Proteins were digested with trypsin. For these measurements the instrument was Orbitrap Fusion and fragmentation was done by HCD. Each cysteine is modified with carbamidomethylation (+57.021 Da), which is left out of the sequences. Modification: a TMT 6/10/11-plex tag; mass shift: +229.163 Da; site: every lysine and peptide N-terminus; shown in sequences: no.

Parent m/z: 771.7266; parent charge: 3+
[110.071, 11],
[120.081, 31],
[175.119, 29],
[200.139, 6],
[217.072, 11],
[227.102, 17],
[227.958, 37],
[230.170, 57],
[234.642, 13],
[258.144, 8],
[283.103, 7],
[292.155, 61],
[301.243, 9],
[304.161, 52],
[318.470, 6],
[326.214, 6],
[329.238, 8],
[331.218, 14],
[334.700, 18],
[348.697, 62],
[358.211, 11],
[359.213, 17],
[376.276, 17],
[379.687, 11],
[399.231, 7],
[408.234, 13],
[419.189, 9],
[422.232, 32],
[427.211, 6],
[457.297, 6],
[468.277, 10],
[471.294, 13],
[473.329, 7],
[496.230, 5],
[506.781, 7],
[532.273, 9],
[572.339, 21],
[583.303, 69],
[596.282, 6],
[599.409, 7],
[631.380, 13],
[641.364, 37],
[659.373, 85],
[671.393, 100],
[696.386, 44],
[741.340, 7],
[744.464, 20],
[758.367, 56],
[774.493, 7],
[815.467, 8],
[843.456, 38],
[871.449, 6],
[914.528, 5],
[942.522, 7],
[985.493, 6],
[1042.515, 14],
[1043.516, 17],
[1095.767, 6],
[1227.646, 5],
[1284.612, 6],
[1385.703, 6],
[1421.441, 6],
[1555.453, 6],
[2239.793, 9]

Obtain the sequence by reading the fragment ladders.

Precursor neutral mass is 2312.158 Da (m/z 771.7266, charge state 3+).

y ions read from the C-terminal end; the starting point is water plus a proton (19.018):
y1 175.119: +156.101 = R
y2 304.161: +129.042 = E
y3 419.189: +115.028 = D
y4 532.273: +113.084 = L/I
y6 758.367: +226.094 = a gap consistent with E + P
y7 871.449: +113.082 = L/I
y8 985.493: +114.044 = N
y9 1042.515: +57.022 = G
y11 1284.612: +242.097 = a gap consistent with N + Q
Whole peptide (MH+) minus the last y ion: 1028.55 = a stretch of undetermined residues

b ladder (N-terminus first), start = proton (1.007):
b1 331.218: +330.211 = T with the terminal +229.16
b2 468.277: +137.059 = H
b3 583.303: +115.026 = D
b4 696.386: +113.083 = L/I
b5 843.456: +147.070 = F
b6 942.522: +99.066 = V

Given the precursor mass, the b ion at 942.522 and the y ion at 1284.612 break bonds that are 87.04 apart: S

Sequence with mass gaps: THDLFVS[242.097]GNL[226.094]LDER. Any L could be I.

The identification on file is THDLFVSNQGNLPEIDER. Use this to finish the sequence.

242.097 Da is NQ, whose residues add up to 242.102.
226.094 Da is PE, whose residues add up to 226.095.
Peptide mass: 2312.160 Da (calculated).

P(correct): 0.99
Peak assignments:
y1 +R 175.119
y2 +E 304.161
y3 +D 419.189
y4 +I 532.273
y6 +PE 758.367
y6²⁺ 379.687
y7 +L 871.449
y8 +N 985.493
y9 +G 1042.515
y11 +NQ 1284.612
b1 +T 331.218
b2 +H 468.277
b2²⁺ 234.642
b3 +D 583.303
b3²⁺ 292.155
b4 +L 696.386
b4²⁺ 348.697
b5 +F 843.456
b5²⁺ 422.232
b6 +V 942.522
y6-NH3 741.340
a6 914.528
int PE 227.102
H immonium 110.071
F immonium 120.081
whole tag 230.170
y9 13C 1043.516